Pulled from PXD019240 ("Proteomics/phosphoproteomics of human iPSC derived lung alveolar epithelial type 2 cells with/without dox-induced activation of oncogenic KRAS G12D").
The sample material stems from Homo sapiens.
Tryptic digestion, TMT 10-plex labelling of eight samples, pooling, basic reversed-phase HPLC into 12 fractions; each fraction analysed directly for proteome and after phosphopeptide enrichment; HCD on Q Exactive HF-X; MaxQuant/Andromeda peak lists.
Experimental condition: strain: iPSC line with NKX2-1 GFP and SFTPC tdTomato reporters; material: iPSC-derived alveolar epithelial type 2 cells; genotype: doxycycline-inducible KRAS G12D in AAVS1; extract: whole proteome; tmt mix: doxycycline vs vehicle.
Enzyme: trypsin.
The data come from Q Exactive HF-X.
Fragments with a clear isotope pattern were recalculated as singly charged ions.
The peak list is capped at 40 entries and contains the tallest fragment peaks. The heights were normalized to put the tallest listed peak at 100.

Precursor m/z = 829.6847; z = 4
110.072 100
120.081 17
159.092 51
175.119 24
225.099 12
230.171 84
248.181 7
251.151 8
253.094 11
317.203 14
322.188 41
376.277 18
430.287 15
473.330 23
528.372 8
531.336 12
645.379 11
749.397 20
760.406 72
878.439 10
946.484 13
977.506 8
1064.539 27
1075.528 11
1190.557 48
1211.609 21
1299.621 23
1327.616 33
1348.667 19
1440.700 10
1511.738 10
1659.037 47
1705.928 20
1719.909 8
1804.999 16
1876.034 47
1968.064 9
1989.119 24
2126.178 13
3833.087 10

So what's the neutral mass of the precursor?
Multiplying (m/z − 1.00728) by 4 gives a neutral mass of 3314.710 Da.

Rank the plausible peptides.
(+229.16)-SLTNDWEDHLAVK(+229.16)HFSVEGQLEFR [0.99]

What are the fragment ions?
{"110.072": "immonium H", "120.081": "immonium F", "159.092": "immonium W", "175.119": "y1", "225.099": "internal-DH-CO", "230.171": "tag ion", "251.151": "internal-HL", "253.094": "internal-DH", "317.203": "b1", "322.188": "y2", "430.287": "b2", "528.372": "internal-AVK(+229.16)", "531.336": "b3", "645.379": "b4", "749.397": "y6", "760.406": "b5", "878.439": "y7", "946.484": "b6", "977.506": "y8", "1064.539": "y9", "1075.528": "b7", "1190.557": "b8", "1211.609": "y10", "1299.621": "a9", "1327.616": "b9", "1348.667": "y11", "1440.700": "b10", "1511.738": "b11", "1705.928": "y12", "1804.999": "y13", "1876.034": "y14", "1968.064": "b13", "1989.119": "y15", "2126.178": "y16"}

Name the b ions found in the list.
b1, b2, b3, b4, b5, b6, b7, b8, b9, b10, b11 and b13.

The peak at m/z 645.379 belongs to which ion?
m/z 645.379 is due to b4, that is, the first 4 residues (SLTN), charge 1+.